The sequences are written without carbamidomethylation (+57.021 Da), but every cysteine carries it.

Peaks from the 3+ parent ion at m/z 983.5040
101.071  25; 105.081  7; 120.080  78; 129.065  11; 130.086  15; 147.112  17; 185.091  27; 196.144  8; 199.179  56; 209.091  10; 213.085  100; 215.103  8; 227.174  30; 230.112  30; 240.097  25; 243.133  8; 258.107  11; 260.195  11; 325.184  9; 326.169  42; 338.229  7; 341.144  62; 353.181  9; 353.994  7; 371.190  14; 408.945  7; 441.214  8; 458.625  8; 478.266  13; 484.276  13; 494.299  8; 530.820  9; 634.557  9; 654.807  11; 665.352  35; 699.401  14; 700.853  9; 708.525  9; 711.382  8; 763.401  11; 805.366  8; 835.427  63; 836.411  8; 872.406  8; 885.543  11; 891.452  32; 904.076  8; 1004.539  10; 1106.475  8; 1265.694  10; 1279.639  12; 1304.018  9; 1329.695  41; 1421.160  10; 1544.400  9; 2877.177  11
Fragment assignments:
mz,ion
147.112,y1
260.195,y2
478.266,y4
763.401,y7
891.452,y8
1004.539,y9
1329.695,y12
665.352,y12^2
835.427,y15^2
227.174,b2
484.276,b4
1279.639,b11
130.086,y1-NH3
699.401,y7-CH4SO
1265.694,y12-CH4SO
199.179,a2
185.091,int(PD-CO)
213.085,int(PD)
215.103,int(DV)
230.112,int(EQ-CO)
240.097,int(EQ-H2O)
243.133,int(IE)
258.107,int(EQ)
326.169,int(PDL)
341.144,int(PDQ)
353.181,int(IEQ-H2O)
371.190,int(IEQ)
101.071,immonium Q
120.080,immonium F
Sequences that fit:
1. IIEQIETGFFTPDQPDLLQDVAM[Oxidation]ALK (prob. 0.90)
Modifications: oxidation on M23; Molecular formula: C133H210N30O43S; Calculated monoisotopic mass: 2947.4889 Da; Precursor error: +0.4 ppm; Bonds covered: 10 of 25; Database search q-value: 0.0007; From protein: Alpha-1,4 glucan phosphorylase (bma-pygl-1, A0A0K0JKZ9); Taxon: Brugia malayi; Precursor neutral mass: 2947.490 Da; Order not shown by the fragments: E3-Q4, I5-T11, P12-Q14, P15-L17, D20-A22, M23-A24

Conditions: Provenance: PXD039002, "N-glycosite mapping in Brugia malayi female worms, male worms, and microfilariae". Origin (species): Brugia malayi. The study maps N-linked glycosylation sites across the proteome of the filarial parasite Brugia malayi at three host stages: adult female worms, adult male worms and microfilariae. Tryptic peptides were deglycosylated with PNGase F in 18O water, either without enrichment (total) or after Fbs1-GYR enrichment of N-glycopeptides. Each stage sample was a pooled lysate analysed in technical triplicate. Sample details: material: whole worms; time: adult female; treatment: PNGase F deglycosylation in 18O water; extract: total tryptic peptides (no enrichment). Enzyme: trypsin. Run on Q Exactive, fragmented with HCD.